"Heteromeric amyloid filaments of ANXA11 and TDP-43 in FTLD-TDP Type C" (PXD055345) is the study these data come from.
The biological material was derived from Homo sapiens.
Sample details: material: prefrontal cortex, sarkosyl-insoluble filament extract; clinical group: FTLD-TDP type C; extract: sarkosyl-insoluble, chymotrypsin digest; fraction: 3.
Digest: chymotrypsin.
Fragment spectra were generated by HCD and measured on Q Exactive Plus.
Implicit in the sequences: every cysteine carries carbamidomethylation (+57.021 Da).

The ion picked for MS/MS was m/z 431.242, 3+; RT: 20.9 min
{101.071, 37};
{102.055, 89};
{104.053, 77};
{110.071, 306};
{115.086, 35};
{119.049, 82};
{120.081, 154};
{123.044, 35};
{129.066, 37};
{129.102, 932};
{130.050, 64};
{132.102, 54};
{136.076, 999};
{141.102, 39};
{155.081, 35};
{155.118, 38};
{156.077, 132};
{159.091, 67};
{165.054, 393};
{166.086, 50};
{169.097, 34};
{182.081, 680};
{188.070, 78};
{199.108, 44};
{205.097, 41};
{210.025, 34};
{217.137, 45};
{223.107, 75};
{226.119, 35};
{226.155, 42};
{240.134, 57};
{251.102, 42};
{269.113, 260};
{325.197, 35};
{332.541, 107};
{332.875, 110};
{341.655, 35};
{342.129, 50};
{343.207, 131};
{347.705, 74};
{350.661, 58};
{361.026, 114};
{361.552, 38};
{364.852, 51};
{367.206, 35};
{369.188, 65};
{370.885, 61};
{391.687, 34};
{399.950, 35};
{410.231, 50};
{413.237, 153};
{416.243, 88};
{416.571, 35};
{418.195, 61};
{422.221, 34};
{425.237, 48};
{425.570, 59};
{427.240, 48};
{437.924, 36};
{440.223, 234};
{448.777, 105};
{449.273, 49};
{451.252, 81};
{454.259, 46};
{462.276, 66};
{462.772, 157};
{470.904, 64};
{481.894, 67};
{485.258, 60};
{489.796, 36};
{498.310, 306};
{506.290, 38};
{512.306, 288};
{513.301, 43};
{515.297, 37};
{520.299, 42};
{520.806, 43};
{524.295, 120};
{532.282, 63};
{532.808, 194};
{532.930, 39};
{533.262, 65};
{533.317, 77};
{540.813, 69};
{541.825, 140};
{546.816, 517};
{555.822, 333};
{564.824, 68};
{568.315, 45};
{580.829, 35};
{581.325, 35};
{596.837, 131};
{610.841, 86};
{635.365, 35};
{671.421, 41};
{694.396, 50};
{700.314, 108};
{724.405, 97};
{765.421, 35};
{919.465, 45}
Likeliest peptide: APRN(deam)KTRVVSY
ID confidence: almost certain
Elemental formula: C56H94N18O17
Calculated mass: 1290.7044 Da
Cleavages seen: 9 of 10
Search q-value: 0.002
Organism: Homo sapiens
Residues whose order the peaks leave open: T6-R7
Labelled peaks: {"136.076": "imm(Y)", "141.102": "a2", "169.097": "b2", "182.081": "y1", "251.102": "y2-H2O", "269.113": "y2", "325.197": "b3", "369.188": "int(PRN(deam))", "413.237": "b7++", "425.237": "prec-H2O+++", "425.570": "prec-NH3+++", "440.223": "b4", "454.259": "b8-NH3++", "462.772": "b8++", "512.306": "b9++", "546.816": "b10-H2O++", "555.822": "b10++", "568.315": "b5", "610.841": "y10++", "724.405": "y6"}